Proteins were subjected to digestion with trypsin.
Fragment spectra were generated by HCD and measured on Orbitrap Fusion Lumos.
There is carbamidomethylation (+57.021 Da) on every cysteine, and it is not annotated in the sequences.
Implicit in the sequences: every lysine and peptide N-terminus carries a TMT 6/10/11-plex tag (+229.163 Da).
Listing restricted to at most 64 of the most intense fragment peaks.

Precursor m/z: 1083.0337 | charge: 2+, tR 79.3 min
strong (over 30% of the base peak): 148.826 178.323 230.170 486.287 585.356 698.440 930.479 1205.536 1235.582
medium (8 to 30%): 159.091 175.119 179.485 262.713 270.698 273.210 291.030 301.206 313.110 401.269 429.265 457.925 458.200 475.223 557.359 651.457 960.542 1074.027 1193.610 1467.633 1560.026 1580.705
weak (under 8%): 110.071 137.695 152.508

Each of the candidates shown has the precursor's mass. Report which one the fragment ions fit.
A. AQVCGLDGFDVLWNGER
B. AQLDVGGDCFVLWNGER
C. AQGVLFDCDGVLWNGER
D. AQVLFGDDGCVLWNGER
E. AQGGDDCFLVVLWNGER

It's C: AQGVLFDCDGVLWNGER.

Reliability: confident
Peak identities:
mz,ion
930.479,y8
230.170,cleaved tag
1205.536,y10
585.356,b4
486.287,b3
698.440,b5
1235.582,b9
301.206,b1
557.359,a4
960.542,b7
175.119,y1
1467.633,y12
458.200,y4-NH3
429.265,b2
1074.027,p-H2O++
273.210,a1
1580.705,y13
475.223,y4
401.269,a2
159.091,imm. W